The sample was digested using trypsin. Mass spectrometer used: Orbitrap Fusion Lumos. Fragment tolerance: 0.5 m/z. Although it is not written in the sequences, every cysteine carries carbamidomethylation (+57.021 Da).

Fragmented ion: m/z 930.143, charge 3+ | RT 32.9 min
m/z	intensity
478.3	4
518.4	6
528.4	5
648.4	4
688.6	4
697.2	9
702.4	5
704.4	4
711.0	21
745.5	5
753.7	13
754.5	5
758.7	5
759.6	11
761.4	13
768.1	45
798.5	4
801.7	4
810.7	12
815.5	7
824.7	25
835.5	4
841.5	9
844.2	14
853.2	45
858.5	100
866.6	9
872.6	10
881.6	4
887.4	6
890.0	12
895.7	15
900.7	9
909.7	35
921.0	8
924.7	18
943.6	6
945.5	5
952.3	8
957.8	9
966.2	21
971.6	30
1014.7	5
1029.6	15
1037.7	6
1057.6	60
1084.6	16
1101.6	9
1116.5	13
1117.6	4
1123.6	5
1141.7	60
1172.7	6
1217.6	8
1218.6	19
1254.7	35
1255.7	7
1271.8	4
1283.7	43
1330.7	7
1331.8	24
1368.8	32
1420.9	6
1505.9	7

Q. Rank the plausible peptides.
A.
- VASERSELGQPEHNLGLLPGWGGTQR (0.99)

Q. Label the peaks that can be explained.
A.
518.4	y5
704.4	y6
711.0	b13^2+
753.7	y14^2+
761.4	y7
768.1	b14^2+
815.5	b15-H2O^2+
824.7	b15^2+
841.5	y8-NH3
844.2	b16-H2O^2+
853.2	b16^2+
858.5	y8
866.6	y16^2+
872.6	b8
900.7	b17-H2O^2+
909.7	b17^2+
966.2	b18^2+
971.6	y9
1014.7	b19^2+
1029.6	a10
1057.6	b10
1084.6	y10
1141.7	y11
1254.7	y12
1283.7	b12
1368.8	y13
1420.9	b13
1505.9	y14

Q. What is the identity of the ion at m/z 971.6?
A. The peak at m/z 971.6 is y9: the last 9 residues (LPGWGGTQR), charge 1+.

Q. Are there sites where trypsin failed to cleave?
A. 1, C-terminal to R5.

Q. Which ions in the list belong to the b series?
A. b8, b10, b12, b13, b14, b15, b16, b17, b18 and b19.

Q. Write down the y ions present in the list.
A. y5, y6, y7, y8, y9, y10, y11, y12, y13, y14 and y16.